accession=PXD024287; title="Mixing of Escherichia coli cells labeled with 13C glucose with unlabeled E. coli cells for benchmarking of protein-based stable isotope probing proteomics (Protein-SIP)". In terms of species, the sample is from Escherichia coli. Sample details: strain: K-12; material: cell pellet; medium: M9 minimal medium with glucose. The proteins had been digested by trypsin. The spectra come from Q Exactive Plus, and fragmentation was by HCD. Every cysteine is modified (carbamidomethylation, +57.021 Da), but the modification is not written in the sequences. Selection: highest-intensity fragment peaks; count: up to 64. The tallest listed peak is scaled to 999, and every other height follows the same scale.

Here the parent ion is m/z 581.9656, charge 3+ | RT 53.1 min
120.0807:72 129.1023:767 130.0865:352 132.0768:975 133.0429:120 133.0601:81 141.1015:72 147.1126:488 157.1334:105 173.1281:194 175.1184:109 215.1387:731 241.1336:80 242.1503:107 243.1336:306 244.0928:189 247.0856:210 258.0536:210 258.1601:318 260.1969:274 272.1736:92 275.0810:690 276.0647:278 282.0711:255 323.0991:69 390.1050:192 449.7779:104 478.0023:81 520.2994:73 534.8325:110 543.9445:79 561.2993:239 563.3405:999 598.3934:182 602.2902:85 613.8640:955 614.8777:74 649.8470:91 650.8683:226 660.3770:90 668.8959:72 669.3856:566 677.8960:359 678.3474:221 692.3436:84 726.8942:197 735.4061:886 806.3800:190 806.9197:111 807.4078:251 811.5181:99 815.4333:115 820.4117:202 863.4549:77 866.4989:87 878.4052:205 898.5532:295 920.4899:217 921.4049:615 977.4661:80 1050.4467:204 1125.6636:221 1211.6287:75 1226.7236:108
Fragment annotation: y(1) +K 147.1126; y(2) +L 260.1969; y(5) +PLQ 598.3934; y(7) +GR 811.5181; y(8) +S 898.5532; y(8)++ 449.7779; y(10)++ +GL 534.8325; y(11) +G 1125.6636; y(11)++ 563.3405; y(12) +T 1226.7236; y(12)++ 613.8640; y(13)++ +Q 677.8960; y(14)++ +D 735.4061; y(15)++ +C 815.4333; b(2) +NC 275.0810; b(3) +D 390.1050; y(1)-H2O 129.1023; y(1)-NH3 130.0865; y(13)-H2O++ 668.8959; y(13)-NH3++ 669.3856; y(14)-NH3++ 726.8942; y(15)-NH3++ 806.9197; b(2)-NH3 258.0536; a(2) 247.0856; LQ internal 242.1503; DQ internal 244.0928; CD internal 276.0647; imm. C(cam) 133.0429
Ranked matches: {"NCDQTGGLSGRPLQLK": "99%"}
Modified residues: only the fixed ones
Molecular formula: C71H122N24O25S
Backbone bonds with an ion: 11 of 15
Protein match: Dihydroorotate dehydrogenase (quinone) (pyrD, P0A7E2)
Protein's organism: Escherichia coli